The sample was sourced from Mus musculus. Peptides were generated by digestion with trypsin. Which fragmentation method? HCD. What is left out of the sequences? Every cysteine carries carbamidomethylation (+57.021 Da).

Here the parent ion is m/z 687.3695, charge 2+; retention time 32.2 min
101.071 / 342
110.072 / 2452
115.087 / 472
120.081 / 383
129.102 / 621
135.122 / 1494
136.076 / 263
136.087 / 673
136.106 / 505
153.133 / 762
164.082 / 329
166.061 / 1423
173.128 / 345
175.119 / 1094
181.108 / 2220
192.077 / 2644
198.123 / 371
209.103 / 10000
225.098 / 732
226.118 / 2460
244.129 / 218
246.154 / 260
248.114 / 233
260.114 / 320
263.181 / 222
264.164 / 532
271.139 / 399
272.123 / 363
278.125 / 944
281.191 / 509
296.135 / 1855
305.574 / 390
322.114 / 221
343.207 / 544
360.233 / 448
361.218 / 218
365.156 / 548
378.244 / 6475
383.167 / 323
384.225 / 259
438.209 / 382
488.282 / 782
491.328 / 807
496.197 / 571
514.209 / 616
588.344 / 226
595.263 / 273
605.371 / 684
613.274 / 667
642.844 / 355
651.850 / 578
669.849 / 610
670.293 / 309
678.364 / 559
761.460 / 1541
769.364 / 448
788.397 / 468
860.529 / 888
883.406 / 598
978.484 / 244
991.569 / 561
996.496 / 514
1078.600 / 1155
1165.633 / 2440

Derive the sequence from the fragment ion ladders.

A neutral mass of 1372.724 Da follows from the precursor at m/z 687.3695 with charge 2+.

y ions read from the C-terminal end; the starting point is water plus a proton (19.018):
y1 153.133: +134.115 = K(+6.02)
y2 281.191: +128.058 = Q
y3 378.244: +97.053 = P
y4 491.328: +113.084 = L/I
y5 605.371: +114.043 = N
y ion 761.460: +156.089 = a gap (could be R, or G + V, in either order)
y ion 860.529: +99.069 = V
y ion 991.569: +131.040 = M
y ion 1078.600: +87.031 = S
y ion 1165.633: +87.033 = S
Going from the last y ion to the whole peptide (MH+): 208.10 = a gap (could be A + H, in either order)

With a proton (1.007) as the starting point, the b ladder from the N-terminus reads:
b2 209.103: +208.096 = a gap (could be A + H, in either order)
b3 296.135: +87.032 = S
b4 383.167: +87.032 = S
b5 514.209: +131.042 = M
b6 613.274: +99.065 = V
b7 670.293: +57.019 = G
b8 769.364: +99.071 = V
b9 883.406: +114.042 = N
b10 996.496: +113.090 = L/I
Difference between MH+ less water and the last b ion: 359.23 = residues not identified by this step

So far the sequence reads <gap 208.096>SSMVGVNLPQK(+6), with masses in place of the unread parts. L is written for L/I.

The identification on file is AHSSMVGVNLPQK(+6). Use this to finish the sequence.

208.096 Da is AH, whose residues add up to 208.096.
Its calculated mass is 1372.723 Da, and the precursor gives 1372.724.

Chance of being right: 99%
Ion assignments: imm(Q) 101.07 | imm(H) 110.07 | y1-H2O 135.12 | y1-NH3 136.11 | y1 153.13 | a2 181.11 | internal PQ-CO 198.12 | b2 209.10 | internal HS 225.10 | internal PQ 226.12 | y2-H2O 263.18 | y2-NH3 264.16 | internal GVN 271.14 | b3-H2O 278.13 | y2 281.19 | b3 296.14 | y3-H2O 360.23 | y3-NH3 361.22 | b4-H2O 365.16 | y3 378.24 | b4 383.17 | internal GVNL 384.23 | y4 491.33 | b5-H2O 496.20 | b5 514.21 | y5-NH3 588.34 | b6-H2O 595.26 | y5 605.37 | b6 613.27 | y12-H2O++ 642.84 | y12++ 651.85 | b7 670.29 | p-H2O++ 678.36 | y7 761.46 | b8 769.36 | y8 860.53 | b9 883.41 | b10-H2O 978.48 | y9 991.57 | b10 996.50 | y10 1078.60 | y11 1165.63